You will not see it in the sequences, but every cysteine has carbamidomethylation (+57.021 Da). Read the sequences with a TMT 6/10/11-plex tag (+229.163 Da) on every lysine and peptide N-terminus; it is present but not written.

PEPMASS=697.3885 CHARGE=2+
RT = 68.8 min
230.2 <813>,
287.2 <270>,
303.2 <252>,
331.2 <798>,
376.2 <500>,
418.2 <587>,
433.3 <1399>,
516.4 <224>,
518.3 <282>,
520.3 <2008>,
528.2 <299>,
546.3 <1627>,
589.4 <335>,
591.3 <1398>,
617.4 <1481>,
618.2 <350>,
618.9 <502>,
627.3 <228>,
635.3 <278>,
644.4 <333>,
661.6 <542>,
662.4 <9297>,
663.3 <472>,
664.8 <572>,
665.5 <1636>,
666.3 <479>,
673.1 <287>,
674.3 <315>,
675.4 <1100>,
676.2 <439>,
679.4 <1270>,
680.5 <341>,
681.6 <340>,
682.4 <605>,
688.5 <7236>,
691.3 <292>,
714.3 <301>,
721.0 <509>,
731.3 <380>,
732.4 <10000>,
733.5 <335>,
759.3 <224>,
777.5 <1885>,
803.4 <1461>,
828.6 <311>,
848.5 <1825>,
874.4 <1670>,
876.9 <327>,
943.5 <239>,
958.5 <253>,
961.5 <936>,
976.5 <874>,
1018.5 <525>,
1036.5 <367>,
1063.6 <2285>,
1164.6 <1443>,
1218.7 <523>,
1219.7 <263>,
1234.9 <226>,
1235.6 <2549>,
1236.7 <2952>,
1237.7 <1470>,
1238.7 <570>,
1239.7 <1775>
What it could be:
* TSQADAASGK 99%
Modified residues: only the fixed ones
Calculated monoisotopic mass: 1392.7615 Da
Error: +0.7 ppm
Intensity explained: 68%
Bonds covered: 9 of 9
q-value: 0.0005
Protein match: D-beta-hydroxybutyrate dehydrogenase, mitochondrial (Bdh1, P29147)
Protein positions: 47-56
Protein's organism: Rattus norvegicus
Fragment annotation:
230.2 <813> [unassigned],
287.2 <270> [unassigned],
303.2 <252> [a_1],
331.2 <798> [b_1],
376.2 <500> [y_1],
418.2 <587> [b_2],
433.3 <1399> [y_2],
516.4 <224> [unassigned],
518.3 <282> [a_3],
520.3 <2008> [y_3],
528.2 <299> [b_3-H2O],
546.3 <1627> [b_3],
589.4 <335> [a_4],
591.3 <1398> [y_4],
617.4 <1481> [b_4],
618.2 <350> [b_4 13C],
618.9 <502> [unassigned],
627.3 <228> [unassigned],
635.3 <278> [unassigned],
644.4 <333> [y_5-H2O],
661.6 <542> [unassigned],
662.4 <9297> [y_5],
663.3 <472> [y_5 13C],
664.8 <572> [unassigned],
665.5 <1636> [unassigned],
666.3 <479> [unassigned],
673.1 <287> [unassigned],
674.3 <315> [unassigned],
675.4 <1100> [unassigned],
676.2 <439> [unassigned],
679.4 <1270> [unassigned],
680.5 <341> [unassigned],
681.6 <340> [unassigned],
682.4 <605> [unassigned],
688.5 <7236> [parent-H2O++],
691.3 <292> [unassigned],
714.3 <301> [b_5-H2O],
721.0 <509> [unassigned],
731.3 <380> [unassigned],
732.4 <10000> [b_5],
733.5 <335> [b_5 13C],
759.3 <224> [y_6-H2O],
777.5 <1885> [y_6],
803.4 <1461> [b_6],
828.6 <311> [unassigned],
848.5 <1825> [y_7],
874.4 <1670> [b_7],
876.9 <327> [unassigned],
943.5 <239> [b_8-H2O],
958.5 <253> [y_8-H2O],
961.5 <936> [b_8],
976.5 <874> [y_8],
1018.5 <525> [b_9],
1036.5 <367> [unassigned],
1063.6 <2285> [y_9],
1164.6 <1443> [unassigned],
1218.7 <523> [unassigned],
1219.7 <263> [unassigned],
1234.9 <226> [unassigned],
1235.6 <2549> [unassigned],
1236.7 <2952> [unassigned],
1237.7 <1470> [unassigned],
1238.7 <570> [unassigned],
1239.7 <1775> [unassigned]

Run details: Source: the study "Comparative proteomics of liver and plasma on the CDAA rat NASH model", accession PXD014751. The material is from Rattus norvegicus. Recorded for this sample: strain: Han Wistar (RjHan:WI); time: 12 weeks on diet; diet: CDAA and CSAA animals mixed in one TMT plex. Proteins were subjected to digestion with trypsin. Fragmentation by CID; spectra measured on Orbitrap Fusion Lumos. Low-resolution MS/MS; allow 0.5 m/z on fragment masses.